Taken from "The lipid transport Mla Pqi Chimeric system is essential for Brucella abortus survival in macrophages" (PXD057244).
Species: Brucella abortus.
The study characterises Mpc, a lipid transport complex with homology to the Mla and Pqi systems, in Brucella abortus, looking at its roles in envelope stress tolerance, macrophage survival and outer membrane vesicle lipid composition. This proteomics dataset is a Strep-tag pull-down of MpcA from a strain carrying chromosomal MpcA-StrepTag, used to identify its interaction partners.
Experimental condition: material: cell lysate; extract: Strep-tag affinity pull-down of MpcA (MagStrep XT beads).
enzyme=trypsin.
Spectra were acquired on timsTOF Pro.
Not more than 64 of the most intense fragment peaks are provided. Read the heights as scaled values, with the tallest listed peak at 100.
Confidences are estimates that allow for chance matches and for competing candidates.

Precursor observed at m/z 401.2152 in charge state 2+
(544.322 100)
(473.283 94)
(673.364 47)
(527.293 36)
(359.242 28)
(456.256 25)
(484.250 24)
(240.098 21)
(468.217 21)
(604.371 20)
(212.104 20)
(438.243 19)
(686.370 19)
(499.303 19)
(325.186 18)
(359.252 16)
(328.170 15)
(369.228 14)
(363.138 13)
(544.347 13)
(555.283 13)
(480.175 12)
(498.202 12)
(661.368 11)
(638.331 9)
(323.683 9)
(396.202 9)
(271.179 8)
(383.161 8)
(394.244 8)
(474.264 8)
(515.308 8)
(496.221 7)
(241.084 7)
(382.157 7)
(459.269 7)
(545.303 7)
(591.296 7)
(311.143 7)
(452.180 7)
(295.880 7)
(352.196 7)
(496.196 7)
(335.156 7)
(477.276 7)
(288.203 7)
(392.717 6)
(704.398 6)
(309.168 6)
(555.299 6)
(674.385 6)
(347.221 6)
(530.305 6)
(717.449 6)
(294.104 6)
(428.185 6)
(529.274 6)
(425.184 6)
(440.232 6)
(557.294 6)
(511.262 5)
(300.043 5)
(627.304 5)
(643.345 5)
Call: QEANALR
Certainty: 99%
Molecular formula: C32H56N12O12 | Calculated mass: 800.4141 Da | Explained intensity: 44% | Bond coverage: 6 of 6 | Source protein: Peptidyl-prolyl cis-trans isomerase, hypothetical (BruAb1_0703, Q57E56) | Protein's organism: Brucella abortus | Observed mass: 800.416 Da | Order not fixed by the main ion series: none
What each peak is: 288.203 y2 | 359.242 y3 | 473.283 y4 | 544.322 y5 | 673.364 y6 | 627.304 b6 | 271.179 y2-NH3 | 456.256 y4-NH3 | 527.293 y5-NH3 | 240.098 b2-H2O | 241.084 b2-NH3 | 425.184 b4-H2O | 496.221 b5-H2O